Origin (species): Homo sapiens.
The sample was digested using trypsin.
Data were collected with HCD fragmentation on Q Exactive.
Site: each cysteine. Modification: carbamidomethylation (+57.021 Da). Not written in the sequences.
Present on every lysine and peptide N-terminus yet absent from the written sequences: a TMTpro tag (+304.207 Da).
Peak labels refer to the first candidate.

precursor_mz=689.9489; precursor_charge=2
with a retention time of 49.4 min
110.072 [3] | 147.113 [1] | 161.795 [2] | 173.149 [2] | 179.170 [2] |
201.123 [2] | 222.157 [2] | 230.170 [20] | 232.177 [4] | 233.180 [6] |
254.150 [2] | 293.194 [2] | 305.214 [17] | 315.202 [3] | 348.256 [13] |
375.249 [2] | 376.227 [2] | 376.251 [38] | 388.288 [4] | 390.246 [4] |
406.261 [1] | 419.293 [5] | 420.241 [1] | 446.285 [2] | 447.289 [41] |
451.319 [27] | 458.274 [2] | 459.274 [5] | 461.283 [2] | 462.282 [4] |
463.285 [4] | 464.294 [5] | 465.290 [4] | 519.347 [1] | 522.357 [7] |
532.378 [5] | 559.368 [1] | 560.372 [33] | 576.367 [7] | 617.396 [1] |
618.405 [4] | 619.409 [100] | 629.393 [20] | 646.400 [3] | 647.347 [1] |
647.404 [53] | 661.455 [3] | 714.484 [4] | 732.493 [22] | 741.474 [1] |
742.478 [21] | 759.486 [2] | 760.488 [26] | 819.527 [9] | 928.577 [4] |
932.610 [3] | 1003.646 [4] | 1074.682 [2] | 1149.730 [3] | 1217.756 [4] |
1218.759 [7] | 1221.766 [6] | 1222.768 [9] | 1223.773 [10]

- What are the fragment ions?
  {"451.319": "y1 +K", "522.357": "y2 +A", "619.409": "y3 +P", "732.493": "y4 +L", "819.527": "y5 +S", "932.610": "y6 +L", "1003.646": "y7 +A", "376.251": "b1 +A", "447.289": "b2 +A", "560.372": "b3 +L", "647.404": "b4 +S", "760.488": "b5 +L", "928.577": "b7 +PA", "714.484": "y4-18", "629.393": "b4-18", "742.478": "b5-18", "348.256": "a1", "419.293": "a2", "532.378": "a3", "201.123": "int. LS", "305.214": "intact tag"}

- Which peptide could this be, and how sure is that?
  AALSLPAK (0.99)

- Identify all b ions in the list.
  b1, b2, b3, b4, b5 and b7.